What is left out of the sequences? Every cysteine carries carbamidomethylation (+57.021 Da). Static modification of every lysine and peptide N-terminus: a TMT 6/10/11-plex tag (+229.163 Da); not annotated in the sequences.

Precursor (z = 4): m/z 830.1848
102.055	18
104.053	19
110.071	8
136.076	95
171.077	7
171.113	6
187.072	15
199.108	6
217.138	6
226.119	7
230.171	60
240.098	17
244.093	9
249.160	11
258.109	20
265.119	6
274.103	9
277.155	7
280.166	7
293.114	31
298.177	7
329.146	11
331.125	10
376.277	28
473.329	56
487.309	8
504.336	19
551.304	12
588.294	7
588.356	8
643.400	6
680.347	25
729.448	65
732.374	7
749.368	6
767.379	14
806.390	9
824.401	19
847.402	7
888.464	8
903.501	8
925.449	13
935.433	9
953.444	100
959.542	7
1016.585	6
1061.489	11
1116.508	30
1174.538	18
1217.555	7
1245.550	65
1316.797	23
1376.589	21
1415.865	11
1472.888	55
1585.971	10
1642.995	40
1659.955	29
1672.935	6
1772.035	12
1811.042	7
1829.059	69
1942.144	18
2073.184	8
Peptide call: TGYESGEYEMLGEGLGVKETPQQK (confidence 99%)
Formula: C137[13C]12H236N31[15N]3O48S; Precursor error: -0.1 ppm; Matched intensity: 79%; Bond coverage: 19 of 23; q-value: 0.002; Organism: Homo sapiens
Fragment annotation: Imm-E (102.06); Imm-M (104.05); Imm-Y (136.08); int. LG (171.11); int. GE (187.07); int. TP (199.11); int. PQ (226.12); cleaved tag (230.17); int. GEG (244.09); int. YE-CO (265.12); int. ESG (274.10); int. YE (293.11); y1 (376.28); y2-NH3 (487.31); y2 (504.34); b3 (551.30); int. KET (588.36); int. GVKE (643.40); b4 (680.35); y4 (729.45); b5-H2O (749.37); b5 (767.38); b6-H2O (806.39); b6 (824.40); a7 (925.45); b7-H2O (935.43); b7 (953.44); y6 (959.54); b8 (1116.51); a9 (1217.56); b9 (1245.55); y7 (1316.80); b10 (1376.59); y8 (1415.87); y9 (1472.89); y10 (1585.97); y11 (1643.00); y12 (1772.04); y13-H2O (1811.04); y13 (1829.06); y14 (1942.14); y15 (2073.18)

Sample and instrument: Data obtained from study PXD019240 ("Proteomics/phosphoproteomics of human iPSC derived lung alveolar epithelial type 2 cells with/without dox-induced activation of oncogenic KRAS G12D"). Organism of origin: Homo sapiens. Sample conditions: strain: iPSC line with NKX2-1 GFP and SFTPC tdTomato reporters; material: iPSC-derived alveolar epithelial type 2 cells; genotype: doxycycline-inducible KRAS G12D in AAVS1; extract: whole proteome; tmt mix: doxycycline vs vehicle. Enzymatic digestion was performed using trypsin. Which instrument? Q Exactive HF-X. Note that fragments of known charge are reported as if singly charged.